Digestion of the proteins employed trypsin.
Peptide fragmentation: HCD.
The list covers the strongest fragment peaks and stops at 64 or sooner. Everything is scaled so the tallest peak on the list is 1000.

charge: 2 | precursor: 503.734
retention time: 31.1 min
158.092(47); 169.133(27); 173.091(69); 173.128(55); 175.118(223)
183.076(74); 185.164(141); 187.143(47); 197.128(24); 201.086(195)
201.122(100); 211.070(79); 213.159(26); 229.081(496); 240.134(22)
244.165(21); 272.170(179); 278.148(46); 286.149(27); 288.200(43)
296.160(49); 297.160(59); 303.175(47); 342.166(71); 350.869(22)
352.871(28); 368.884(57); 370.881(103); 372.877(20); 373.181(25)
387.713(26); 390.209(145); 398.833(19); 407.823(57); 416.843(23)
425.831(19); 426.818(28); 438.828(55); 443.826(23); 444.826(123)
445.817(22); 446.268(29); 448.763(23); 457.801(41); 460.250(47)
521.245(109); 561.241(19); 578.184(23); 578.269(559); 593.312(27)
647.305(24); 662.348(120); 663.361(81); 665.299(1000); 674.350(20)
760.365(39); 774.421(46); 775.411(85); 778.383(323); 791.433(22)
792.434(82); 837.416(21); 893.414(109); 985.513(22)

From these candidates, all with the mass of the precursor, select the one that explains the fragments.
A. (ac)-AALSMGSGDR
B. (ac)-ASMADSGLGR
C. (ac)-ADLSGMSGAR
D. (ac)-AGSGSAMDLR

(ac)-ADLSGMSGAR, listed as C.

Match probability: 99%
Assigned peaks:
y1-NH3 158.092
int(LS-CO) 173.128
y1 175.118
a2 201.086
int(LS) 201.122
b2-H2O 211.070
b2 229.081
y3-NH3 286.149
y3 303.175
b3 342.166
y4-NH3 373.181
y4 390.209
y5 521.245
y6-NH3 561.241
y6 578.269
y7 665.299
y8 778.383
y9 893.414